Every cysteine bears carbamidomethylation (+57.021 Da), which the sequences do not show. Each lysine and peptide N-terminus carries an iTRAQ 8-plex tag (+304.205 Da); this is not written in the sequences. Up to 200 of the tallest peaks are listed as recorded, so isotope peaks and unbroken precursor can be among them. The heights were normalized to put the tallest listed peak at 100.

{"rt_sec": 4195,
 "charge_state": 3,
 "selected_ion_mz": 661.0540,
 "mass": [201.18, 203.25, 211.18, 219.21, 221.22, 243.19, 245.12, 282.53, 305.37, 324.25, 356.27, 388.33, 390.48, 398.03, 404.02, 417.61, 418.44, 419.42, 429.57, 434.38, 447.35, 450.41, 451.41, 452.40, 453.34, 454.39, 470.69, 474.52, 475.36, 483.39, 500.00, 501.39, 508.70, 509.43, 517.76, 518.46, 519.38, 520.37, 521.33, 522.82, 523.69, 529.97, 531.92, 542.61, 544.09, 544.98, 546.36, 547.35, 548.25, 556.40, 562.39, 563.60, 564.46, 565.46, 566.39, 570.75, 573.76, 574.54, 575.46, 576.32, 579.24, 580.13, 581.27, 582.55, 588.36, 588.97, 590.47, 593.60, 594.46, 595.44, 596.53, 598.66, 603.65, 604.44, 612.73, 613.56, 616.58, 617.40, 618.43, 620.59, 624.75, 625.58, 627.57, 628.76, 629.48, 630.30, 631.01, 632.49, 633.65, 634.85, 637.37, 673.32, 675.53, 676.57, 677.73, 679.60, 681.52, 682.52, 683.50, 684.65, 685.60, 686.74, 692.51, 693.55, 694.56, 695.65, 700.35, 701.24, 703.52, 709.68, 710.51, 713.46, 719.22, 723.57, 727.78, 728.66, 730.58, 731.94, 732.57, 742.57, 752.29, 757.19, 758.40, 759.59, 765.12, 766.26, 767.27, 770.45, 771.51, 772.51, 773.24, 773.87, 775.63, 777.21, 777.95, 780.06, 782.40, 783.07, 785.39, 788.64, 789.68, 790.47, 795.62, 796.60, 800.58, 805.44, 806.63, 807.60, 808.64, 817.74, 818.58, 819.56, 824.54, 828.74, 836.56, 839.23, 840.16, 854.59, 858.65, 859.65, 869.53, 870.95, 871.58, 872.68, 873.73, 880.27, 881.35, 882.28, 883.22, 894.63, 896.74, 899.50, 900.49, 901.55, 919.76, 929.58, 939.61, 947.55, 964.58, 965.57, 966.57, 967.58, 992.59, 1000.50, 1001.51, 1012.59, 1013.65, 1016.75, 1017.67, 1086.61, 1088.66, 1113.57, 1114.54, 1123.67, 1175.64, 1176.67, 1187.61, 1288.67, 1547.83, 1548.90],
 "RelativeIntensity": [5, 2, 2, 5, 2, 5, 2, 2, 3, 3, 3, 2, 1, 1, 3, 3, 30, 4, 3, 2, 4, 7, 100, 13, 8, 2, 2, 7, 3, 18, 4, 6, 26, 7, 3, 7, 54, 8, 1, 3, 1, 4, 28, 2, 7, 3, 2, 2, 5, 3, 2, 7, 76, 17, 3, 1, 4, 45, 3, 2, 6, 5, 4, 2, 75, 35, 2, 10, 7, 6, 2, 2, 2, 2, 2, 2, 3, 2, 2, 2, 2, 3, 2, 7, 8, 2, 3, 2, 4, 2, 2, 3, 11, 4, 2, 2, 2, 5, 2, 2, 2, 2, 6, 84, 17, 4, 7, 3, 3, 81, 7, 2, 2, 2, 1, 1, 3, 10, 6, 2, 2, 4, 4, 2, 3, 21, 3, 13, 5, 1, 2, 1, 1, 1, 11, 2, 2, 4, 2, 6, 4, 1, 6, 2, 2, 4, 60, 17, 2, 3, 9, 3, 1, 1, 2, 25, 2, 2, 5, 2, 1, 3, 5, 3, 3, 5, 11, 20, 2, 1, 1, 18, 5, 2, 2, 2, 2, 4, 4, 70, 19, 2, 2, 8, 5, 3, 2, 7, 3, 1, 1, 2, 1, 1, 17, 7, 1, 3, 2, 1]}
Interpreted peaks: b1 at 418.44, b1 isotope at 419.42, y1-NH3 at 434.38, y1 at 451.41, y1 isotope at 452.40, b6++ at 483.39, b2-H2O at 501.39, y6++ at 508.70, b2 at 519.38, b2 isotope at 520.37, b7++ at 531.92, y2 at 564.46, y2 isotope at 565.46, b8++ at 588.36, y3-H2O or a4 at 675.53, y3 at 693.55, y3 isotope at 694.56, b4 at 703.52, b10++ at 709.68, y10++ at 731.94, b11++ at 766.26, y4-H2O at 788.64, y4-H2O isotope at 789.68, y4 at 806.63, y4 isotope at 807.60, b5 at 818.58, b5 isotope at 819.56, y5 at 919.76, b6 at 965.57, b6 isotope at 966.57, y6 at 1016.75, y6 isotope at 1017.67, b8 at 1175.64, b8 isotope at 1176.67
Peptide call: LTPSDM(ox)PLLELK (0.99)
Modifications: oxidation on M6 | Monoisotopic mass: 1980.1427 Da | Precursor mass error: -1.3 ppm | Explained intensity: 58% | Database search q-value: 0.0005 | Source protein: Activating signal cointegrator 1 complex subunit 2 (Ascc2, A0A8I6ANY1) | Position in protein: 232-243 | Precursor neutral mass: 1980.140 Da

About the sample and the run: Sample species: Rattus rattus. Recorded for this sample: material: INS-1E insulinoma cells; strain: INS-1E. Proteins were cut into peptides with trypsin. Instrument and fragmentation method: LTQ Orbitrap Velos, CID. Low-resolution MS/MS; allow 0.5 m/z on fragment masses.